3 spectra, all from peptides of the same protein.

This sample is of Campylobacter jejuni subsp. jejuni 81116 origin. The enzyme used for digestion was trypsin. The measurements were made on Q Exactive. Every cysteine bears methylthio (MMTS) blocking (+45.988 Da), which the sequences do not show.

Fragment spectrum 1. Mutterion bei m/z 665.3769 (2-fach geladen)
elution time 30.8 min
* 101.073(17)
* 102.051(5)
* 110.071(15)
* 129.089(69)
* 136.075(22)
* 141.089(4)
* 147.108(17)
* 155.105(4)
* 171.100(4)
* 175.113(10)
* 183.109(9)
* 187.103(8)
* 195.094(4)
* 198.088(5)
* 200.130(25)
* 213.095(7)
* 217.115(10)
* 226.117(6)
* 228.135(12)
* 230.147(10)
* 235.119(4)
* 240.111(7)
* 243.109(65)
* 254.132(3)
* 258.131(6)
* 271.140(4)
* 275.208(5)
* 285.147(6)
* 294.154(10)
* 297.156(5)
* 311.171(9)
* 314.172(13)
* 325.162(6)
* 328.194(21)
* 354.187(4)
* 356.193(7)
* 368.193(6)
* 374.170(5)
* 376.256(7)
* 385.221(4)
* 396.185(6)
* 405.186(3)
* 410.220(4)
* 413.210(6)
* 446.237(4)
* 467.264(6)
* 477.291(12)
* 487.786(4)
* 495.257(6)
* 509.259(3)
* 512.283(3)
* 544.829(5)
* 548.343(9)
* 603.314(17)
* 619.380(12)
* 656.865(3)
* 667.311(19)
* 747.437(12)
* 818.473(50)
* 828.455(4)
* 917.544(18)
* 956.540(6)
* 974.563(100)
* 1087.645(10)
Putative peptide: GANIGVAQAATTKK 0.99
Peak labels: 974.563: y10, 243.109: b3, 818.473: y8, 917.544: y9, 619.380: y6, 228.135: internal NI, 747.437: y7, 1087.645: y11, 548.343: y5, 376.256: y3, 356.193: b4, 396.185: b5-NH3, 495.257: b6-NH3, 413.210: b5, 275.208: y2, 487.786: y10²⁺, 385.221: a5, 271.140: internal AQA, 512.283: b6, 656.865: precursor-NH3²⁺

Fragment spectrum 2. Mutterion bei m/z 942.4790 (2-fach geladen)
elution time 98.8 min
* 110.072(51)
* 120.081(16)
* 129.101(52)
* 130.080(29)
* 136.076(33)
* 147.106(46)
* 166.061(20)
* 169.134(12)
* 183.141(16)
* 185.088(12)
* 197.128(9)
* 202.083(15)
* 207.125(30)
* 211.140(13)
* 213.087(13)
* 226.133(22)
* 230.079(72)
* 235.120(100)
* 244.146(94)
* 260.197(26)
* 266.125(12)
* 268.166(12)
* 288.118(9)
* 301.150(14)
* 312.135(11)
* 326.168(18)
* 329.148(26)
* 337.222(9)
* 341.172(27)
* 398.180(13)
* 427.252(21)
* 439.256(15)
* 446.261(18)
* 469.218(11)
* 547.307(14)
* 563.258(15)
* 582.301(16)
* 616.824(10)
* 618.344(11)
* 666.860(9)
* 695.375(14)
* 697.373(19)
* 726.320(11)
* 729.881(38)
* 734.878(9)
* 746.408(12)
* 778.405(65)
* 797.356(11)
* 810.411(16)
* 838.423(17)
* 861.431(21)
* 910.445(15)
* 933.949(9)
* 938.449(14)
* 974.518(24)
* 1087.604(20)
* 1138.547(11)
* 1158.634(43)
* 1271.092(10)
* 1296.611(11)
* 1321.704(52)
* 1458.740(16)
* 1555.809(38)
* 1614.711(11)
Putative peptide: NDVPHYALLDQATGEIK 0.99
Peak labels: 235.120: internal PH, 230.079: b2, 778.405: y14²⁺, 1321.704: y12, 129.101: y1-H2O, 110.072: immonium H, 1158.634: y11, 1555.809: y14, 729.881: y13²⁺, 136.076: immonium Y, 207.125: internal PH-CO, 329.148: b3, 260.197: y2, 974.518: y9, 861.431: y8, 1087.604: y10, 446.261: y4, 582.301: internal PHYAL, 1458.740: y13, 563.258: b5, 910.445: b8, 202.083: a2, 547.307: y5, 301.150: a3, 398.180: internal PHY, 746.408: y7, 169.134: internal VP-CO, 797.356: b7, 1138.547: b10, 726.320: b6, 469.218: internal PHYA, 618.344: y6, 197.128: internal VP, 933.949: precursor-NH3²⁺, 288.118: internal TGE

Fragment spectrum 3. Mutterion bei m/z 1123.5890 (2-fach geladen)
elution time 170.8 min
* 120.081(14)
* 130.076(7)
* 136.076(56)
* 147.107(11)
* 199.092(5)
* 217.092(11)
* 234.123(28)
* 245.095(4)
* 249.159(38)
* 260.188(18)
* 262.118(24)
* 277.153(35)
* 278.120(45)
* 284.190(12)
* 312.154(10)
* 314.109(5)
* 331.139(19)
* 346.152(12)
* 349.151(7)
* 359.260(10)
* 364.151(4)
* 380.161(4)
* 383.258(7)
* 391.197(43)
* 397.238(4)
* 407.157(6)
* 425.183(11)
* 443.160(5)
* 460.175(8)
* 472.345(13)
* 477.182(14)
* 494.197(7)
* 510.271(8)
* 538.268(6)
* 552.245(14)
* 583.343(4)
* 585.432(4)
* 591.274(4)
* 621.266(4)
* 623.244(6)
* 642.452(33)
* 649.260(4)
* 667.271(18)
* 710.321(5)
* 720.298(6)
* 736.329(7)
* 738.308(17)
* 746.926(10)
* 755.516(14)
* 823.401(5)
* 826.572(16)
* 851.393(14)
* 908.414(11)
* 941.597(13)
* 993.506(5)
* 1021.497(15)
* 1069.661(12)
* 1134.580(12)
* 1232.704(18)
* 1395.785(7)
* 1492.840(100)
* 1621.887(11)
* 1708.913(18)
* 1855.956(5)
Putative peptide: IYNFSEPYYQDAIGLLVLK 0.99
Peak labels: 1492.840: y13, 136.076: immonium Y, 391.197: b3, 249.159: a2, 277.153: b2, 642.452: y6, 234.123: internal NF-CO, 262.118: internal NF, 331.139: internal NFS-H2O, 1708.913: y15, 667.271: internal PYYQD, 738.308: internal PYYQDA, 826.572: y8, 120.081: immonium F, 851.393: b7, 552.245: internal PYYQ, 472.345: y4, 941.597: y9, 1069.661: y10, 425.183: internal YNF, 1621.887: y14, 746.926: y13²⁺, 359.260: y3, 510.271: a4, 736.329: b6-H2O, 1395.785: y12, 349.151: internal NFS, 538.268: b4, 407.157: internal YQD, 823.401: a7, 1855.956: y16, 585.432: y5, 364.151: internal FSE

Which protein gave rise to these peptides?
Major cell-binding factor (peb1A, Q0P9X8).

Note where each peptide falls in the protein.
NDVPHYALLDQATGEIK (46-62), IYNFSEPYYQDAIGLLVLK (118-136), GANIGVAQAATTKK (148-161).

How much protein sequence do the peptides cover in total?
They account for 50 of the protein's 259 residues (19%).